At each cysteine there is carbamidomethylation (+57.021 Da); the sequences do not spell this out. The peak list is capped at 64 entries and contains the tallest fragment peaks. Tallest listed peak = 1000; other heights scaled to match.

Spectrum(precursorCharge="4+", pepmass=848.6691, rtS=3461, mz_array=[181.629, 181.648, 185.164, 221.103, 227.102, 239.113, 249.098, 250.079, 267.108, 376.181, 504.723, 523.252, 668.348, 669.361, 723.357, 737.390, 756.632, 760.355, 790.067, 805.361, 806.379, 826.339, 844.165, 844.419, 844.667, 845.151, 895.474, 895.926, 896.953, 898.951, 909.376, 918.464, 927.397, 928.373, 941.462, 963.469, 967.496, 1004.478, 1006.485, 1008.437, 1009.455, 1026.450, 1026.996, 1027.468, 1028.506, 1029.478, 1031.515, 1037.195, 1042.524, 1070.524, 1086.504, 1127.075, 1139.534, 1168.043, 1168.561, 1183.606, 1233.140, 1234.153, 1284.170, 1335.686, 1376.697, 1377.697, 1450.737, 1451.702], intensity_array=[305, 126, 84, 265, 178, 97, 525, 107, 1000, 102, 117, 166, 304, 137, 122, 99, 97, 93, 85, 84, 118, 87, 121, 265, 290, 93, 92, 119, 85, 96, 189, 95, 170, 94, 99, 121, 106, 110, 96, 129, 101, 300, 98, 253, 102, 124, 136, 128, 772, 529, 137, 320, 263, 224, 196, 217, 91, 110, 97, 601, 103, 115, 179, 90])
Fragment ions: y3 +NDK = 376.181 | y4 +F = 523.252 | y6 +SI = 723.357 | y8 +AF = 941.462 | y9 +T = 1042.524 | y12 +PPV = 1335.686 | y12^2+ = 668.348 | y18^2+ = 1026.996 | y19^2+ +S = 1070.524 | y20^2+ +L = 1127.075 | y21^2+ +L = 1183.606 | y22^2+ +V = 1233.140 | y25^2+ +GET = 1376.697 | b2 +EH = 267.108 | b7 = 826.339 | b8 +T = 927.397 | b9 +V = 1026.450 | b10 +L = 1139.534 | b2-18 = 249.098 | b8-18 = 909.376 | b9-18 = 1008.437 | b9-18^2+ = 504.723 | a2 = 239.113 | prec-18^4+ = 844.165 | prec-17^4+ = 844.419 | PE internal = 227.102 | prec-17^4+ 13C = 844.667
Proposed sequence: EHPEFGETVLLSEQVSHHPPVTAFSIFNDK
How sure: fairly confident, 90%
Chemical formula: C154H227N39O48
Mass error: -1.4 ppm
Intensity explained: 61%
Bond coverage: 14 of 29
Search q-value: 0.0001
Protein match: Oxysterol-binding protein homolog 4 (KES1, P35844)
Residues: 127-156
Taxon: Saccharomyces cerevisiae
Neutral mass: 3390.647 Da

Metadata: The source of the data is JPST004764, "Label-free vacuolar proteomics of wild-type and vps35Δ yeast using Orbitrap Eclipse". Derived from Saccharomyces cerevisiae. The sample: strain: BY4741; material: isolated vacuoles; genotype: vps35 deletion; time: stationary phase. The digest was prepared with trypsin. Run on Orbitrap Eclipse, fragmented with HCD.